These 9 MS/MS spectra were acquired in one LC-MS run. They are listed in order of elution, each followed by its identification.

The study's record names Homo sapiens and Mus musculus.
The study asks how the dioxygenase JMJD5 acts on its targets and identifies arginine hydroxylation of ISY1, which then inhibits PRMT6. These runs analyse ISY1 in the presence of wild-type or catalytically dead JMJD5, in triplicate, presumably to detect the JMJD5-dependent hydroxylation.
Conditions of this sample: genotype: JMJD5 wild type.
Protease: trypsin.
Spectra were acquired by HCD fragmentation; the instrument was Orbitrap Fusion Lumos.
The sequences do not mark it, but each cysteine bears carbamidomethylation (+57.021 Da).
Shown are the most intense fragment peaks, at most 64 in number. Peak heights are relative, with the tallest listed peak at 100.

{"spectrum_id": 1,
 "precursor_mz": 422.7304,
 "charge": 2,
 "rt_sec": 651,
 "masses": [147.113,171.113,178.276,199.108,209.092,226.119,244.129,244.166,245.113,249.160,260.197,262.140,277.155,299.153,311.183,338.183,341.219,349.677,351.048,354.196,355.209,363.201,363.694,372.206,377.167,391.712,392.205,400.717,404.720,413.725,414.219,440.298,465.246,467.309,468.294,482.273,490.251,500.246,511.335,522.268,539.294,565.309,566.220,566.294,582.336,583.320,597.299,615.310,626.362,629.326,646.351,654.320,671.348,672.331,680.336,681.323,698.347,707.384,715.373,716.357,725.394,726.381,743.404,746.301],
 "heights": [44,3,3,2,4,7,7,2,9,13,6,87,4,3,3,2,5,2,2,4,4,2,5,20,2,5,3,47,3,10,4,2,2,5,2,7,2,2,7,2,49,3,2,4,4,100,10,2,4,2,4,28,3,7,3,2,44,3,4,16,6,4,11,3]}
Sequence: TPRLDDK
Reliability: near certain
Lower-ranked matches: none
Labelled peaks: y1 at 147.11; y2 at 262.14; y3 at 377.17; y4 at 490.25; y5 at 646.35; y6 at 743.40; y6++ at 372.21; b2 at 199.11; b3 at 355.21; b4 at 468.29; b5 at 583.32; b6 at 698.35; b6++ at 349.68; y2-H2O at 244.13; y2-NH3 at 245.11; y5-NH3 at 629.33; y6-H2O at 725.39; y6-NH3 at 726.38; y6-H2O++ at 363.20; y6-NH3++ at 363.69; b3-NH3 at 338.18; b5-H2O at 565.31; b5-NH3 at 566.29; b6-H2O at 680.34; b6-NH3 at 681.32; a2 at 171.11; a4 at 440.30; precursor-H2O++ at 413.73; precursor-NH3++ at 414.22; int PRLD at 482.27; int RLDD at 500.25; int PRLDD at 597.30

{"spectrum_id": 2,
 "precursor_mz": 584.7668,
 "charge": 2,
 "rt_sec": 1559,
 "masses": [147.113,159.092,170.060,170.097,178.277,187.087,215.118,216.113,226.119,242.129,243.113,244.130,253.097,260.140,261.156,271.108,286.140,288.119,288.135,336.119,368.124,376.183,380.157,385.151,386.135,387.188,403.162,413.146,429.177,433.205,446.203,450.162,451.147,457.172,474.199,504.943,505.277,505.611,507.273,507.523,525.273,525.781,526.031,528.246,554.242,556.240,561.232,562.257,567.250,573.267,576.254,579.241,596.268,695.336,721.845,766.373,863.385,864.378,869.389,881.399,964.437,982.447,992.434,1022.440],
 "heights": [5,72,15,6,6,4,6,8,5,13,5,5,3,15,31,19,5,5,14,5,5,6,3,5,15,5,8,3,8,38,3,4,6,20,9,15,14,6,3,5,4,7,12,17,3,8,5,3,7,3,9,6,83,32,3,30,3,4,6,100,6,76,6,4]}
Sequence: WTDAVYGDNK
Reliability: near certain
Lower-ranked matches: none
Labelled peaks: y1 at 147.11; y2 at 261.16; y3 at 376.18; y4 at 433.21; y5 at 596.27; y6 at 695.34; y7 at 766.37; y8 at 881.40; y9 at 982.45; b2 at 288.14; b3 at 403.16; b4 at 474.20; b5 at 573.27; y2-NH3 at 244.13; y5-NH3 at 579.24; y8-H2O at 863.39; y8-NH3 at 864.38; y9-H2O at 964.44; b3-H2O at 385.15; a2 at 260.14; a4 at 446.20; precursor-NH3++ at 576.25; int DAV at 286.14; int TDA at 288.12; int YGD at 336.12; int TDAV at 387.19; int YGDN at 450.16; immonium W at 159.09

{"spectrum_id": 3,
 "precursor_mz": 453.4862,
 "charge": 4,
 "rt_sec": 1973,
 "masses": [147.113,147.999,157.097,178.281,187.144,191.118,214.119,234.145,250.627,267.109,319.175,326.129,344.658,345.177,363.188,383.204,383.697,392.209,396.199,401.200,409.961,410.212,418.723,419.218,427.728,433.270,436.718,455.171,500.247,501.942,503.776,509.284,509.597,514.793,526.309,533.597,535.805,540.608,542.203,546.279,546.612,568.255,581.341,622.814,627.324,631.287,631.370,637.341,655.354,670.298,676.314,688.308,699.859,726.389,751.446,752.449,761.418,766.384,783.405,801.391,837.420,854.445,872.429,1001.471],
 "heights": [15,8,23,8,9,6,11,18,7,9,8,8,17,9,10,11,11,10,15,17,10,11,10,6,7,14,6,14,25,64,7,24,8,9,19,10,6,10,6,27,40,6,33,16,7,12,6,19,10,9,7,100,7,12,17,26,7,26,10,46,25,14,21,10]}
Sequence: GVQQRLQEALGMHESK
Reliability: near certain
Lower-ranked matches: none
Labelled peaks: y1 at 147.11; y2 at 234.15; y3 at 363.19; y4 at 500.25; y4++ at 250.63; y5 at 631.29; y6 at 688.31; y6++ at 344.66; y7 at 801.39; y7++ at 401.20; y8 at 872.43; y8++ at 436.72; y9 at 1001.47; y12++ at 699.86; y13+++ at 509.60; b2 at 157.10; y3-H2O at 345.18; y6-H2O at 670.30; int GMH at 326.13; int GMHE at 455.17; int QQRL at 526.31

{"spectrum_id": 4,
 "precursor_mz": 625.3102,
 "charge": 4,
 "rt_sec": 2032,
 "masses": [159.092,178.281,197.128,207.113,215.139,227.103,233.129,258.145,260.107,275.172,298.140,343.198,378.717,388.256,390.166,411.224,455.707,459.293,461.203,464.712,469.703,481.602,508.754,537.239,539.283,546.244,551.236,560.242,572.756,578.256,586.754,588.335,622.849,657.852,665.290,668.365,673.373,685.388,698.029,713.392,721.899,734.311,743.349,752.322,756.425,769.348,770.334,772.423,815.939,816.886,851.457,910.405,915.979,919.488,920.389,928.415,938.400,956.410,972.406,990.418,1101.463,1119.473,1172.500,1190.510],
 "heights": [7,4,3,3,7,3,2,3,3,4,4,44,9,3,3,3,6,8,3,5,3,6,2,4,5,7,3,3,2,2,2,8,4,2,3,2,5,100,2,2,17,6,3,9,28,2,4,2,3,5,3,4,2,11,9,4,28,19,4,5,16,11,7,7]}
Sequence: EMFPYEASTPTGISASCRRPIK
Reliability: very likely
Lower-ranked matches: none
Labelled peaks: y11++ at 622.85; y12++ at 673.37; y13++ at 721.90; y13+++ at 481.60; y14++ at 772.42; y15++ at 815.94; y16++ at 851.46; y17++ at 915.98; y13-NH3++ at 713.39
Probably co-isolated: ELESHSSWYAPEALQK, 3+, precursor 625.63. Ions: y2 at 275.17; y3 at 388.26; y4 at 459.29; y5 at 588.34; y6 at 685.39; y7 at 756.43; b7 at 770.33; y8 at 919.49; b8 at 956.41; b9 at 1119.47; b10 at 1190.51

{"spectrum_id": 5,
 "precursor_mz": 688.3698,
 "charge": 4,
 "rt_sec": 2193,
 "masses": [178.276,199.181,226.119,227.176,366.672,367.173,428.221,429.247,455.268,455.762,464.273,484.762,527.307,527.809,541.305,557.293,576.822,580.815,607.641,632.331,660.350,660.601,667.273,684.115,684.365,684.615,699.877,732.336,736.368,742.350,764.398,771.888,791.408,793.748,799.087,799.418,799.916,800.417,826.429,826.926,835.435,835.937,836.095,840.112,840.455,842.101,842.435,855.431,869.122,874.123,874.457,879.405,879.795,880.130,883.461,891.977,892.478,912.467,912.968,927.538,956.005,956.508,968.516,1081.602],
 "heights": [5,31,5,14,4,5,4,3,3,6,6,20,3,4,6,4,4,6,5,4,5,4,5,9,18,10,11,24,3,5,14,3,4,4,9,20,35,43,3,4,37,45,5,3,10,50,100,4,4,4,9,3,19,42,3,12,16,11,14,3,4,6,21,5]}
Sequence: LLEQRAEQLAAEAERDQPLRAQSK
Reliability: very likely
Lower-ranked matches: none
Labelled peaks: y8 at 927.54; y8++ at 464.27; y12++ at 699.88; y13++ at 764.40; y14++ at 799.92; y15++ at 835.44; y15+++ at 557.29; y16++ at 891.98; y17++ at 956.01; y21+++ at 799.09; y22+++ at 842.10; y23+++ at 879.80; b2 at 227.18; b7 at 840.46; b8 at 968.52; b8++ at 484.76; b9 at 1081.60; b9++ at 541.31; b10++ at 576.82; b16++ at 912.47; y8-H2O++ at 455.27; y8-NH3++ at 455.76; y14-NH3++ at 791.41; y15-H2O++ at 826.43; y15-NH3++ at 826.93; y16-NH3++ at 883.46; a2 at 199.18; precursor-NH3++++ at 684.12; int QP at 226.12; precursor-NH3++++ iso1 at 684.37; precursor-NH3++++ iso2 at 684.62; y21+++ iso1 at 799.42; y14++ iso1 at 800.42; y15++ iso1 at 835.94; y22+++ iso1 at 842.44; y23+++ iso1 at 880.13; y16++ iso1 at 892.48; b16++ iso1 at 912.97; y17++ iso1 at 956.51

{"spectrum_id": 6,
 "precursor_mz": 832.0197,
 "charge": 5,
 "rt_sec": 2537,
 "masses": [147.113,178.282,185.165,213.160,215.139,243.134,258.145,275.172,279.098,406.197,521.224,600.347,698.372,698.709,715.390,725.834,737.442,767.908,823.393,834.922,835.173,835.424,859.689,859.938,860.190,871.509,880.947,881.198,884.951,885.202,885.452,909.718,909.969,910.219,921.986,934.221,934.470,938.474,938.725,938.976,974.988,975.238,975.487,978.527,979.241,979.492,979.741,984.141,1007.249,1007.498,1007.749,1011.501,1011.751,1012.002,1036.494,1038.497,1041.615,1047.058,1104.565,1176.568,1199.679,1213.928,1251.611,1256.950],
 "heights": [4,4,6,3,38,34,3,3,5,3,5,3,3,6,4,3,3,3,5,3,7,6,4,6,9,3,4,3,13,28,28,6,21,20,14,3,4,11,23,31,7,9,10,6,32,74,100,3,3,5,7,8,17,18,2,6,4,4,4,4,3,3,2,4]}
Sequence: LEYDVTVTRNQMQEQLDHLGEVQTESAGIQRAQIQK
Reliability: very likely
Lower-ranked matches: none
Labelled peaks: y1 at 147.11; y2 at 275.17; y7 at 871.51; y9 at 1041.62; y11 at 1199.68; y11++ at 600.35; y13++ at 715.39; y17++ at 921.99; y18++ at 978.53; y19++ at 1047.06; y19+++ at 698.37; y20++ at 1104.57; b2 at 243.13; b3 at 406.20; b4 at 521.22; b33+++ at 1256.95; y2-NH3 at 258.15; a2 at 215.14; y19+++ iso1 at 698.71

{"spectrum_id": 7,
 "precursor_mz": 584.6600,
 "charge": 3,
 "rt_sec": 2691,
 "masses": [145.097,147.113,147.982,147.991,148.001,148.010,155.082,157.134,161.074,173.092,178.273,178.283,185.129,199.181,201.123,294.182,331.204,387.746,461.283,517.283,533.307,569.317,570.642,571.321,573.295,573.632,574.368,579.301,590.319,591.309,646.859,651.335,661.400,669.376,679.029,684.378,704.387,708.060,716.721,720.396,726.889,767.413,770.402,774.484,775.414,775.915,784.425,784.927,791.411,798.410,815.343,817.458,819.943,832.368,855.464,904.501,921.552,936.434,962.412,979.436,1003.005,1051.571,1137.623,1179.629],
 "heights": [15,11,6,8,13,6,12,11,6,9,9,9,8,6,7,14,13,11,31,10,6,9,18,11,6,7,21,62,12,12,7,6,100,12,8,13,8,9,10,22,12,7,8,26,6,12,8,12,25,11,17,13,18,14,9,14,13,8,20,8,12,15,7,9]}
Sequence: IAQFLQFSLIQCRK
Reliability: near certain
Lower-ranked matches: none
Labelled peaks: y1 at 147.11; y4 at 591.31; y5 at 704.39; y7 at 904.50; y8 at 1051.57; y9 at 1179.63; y9++ at 590.32; y10++ at 646.86; y11++ at 720.40; y12++ at 784.43; y13++ at 819.94; b2 at 185.13; y4-H2O at 573.30; y8-H2O++ at 517.28; y12-H2O++ at 775.41; y12-NH3++ at 775.92; b6-NH3 at 684.38; a2 at 157.13; y12++ iso1 at 784.93

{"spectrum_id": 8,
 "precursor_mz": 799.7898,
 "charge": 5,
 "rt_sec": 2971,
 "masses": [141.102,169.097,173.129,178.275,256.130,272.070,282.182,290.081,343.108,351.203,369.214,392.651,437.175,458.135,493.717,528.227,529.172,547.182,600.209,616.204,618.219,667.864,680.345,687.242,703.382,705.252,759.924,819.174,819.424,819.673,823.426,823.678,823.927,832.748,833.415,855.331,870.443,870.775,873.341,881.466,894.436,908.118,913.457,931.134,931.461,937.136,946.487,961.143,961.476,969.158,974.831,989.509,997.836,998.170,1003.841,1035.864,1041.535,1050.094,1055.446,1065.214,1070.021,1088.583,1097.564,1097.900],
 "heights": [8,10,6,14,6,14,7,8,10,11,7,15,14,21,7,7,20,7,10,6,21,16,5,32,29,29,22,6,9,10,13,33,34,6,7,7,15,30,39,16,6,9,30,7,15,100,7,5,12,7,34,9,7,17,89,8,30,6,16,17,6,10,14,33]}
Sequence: ECADAASPALSLAELRTTCSENELAAEFTNAIRREK
Reliability: very likely
Lower-ranked matches: none
Labelled peaks: y11++ at 667.86; y12++ at 703.38; y13++ at 759.92; y15++ at 881.47; y17++ at 989.51; y21+++ at 832.75; y22+++ at 870.44; y23+++ at 913.46; y24+++ at 937.14; y25+++ at 974.83; y26+++ at 1003.84; y27+++ at 1041.54; y28+++ at 1065.21; y29+++ at 1097.56; b2 at 290.08; b5 at 547.18; b6 at 618.22; b7 at 705.25; b9 at 873.34; b2-H2O at 272.07; b3-H2O at 343.11; b4-H2O at 458.14; b5-H2O at 529.17; b6-H2O at 600.21; b7-H2O at 687.24; b9-H2O at 855.33; b11-H2O at 1055.45; int PA-CO at 141.10; int PA at 169.10; int ASP at 256.13; int PAL at 282.18; int SPAL at 369.21; y22+++ iso1 at 870.78; y29+++ iso1 at 1097.90

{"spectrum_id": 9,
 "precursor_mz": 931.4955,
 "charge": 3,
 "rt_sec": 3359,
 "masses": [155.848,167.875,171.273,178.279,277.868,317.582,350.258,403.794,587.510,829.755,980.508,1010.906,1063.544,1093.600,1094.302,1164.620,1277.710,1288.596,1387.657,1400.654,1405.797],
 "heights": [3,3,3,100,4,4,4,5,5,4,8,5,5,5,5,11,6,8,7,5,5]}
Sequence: (pyro)-QLREYQELMNVKLALDIEIATYR
Reliability: very likely
Lower-ranked matches: none
Labelled peaks: y8 at 980.51; y9 at 1093.60; y10 at 1164.62; y11 at 1277.71; y12 at 1405.80; b10 at 1288.60; b11 at 1387.66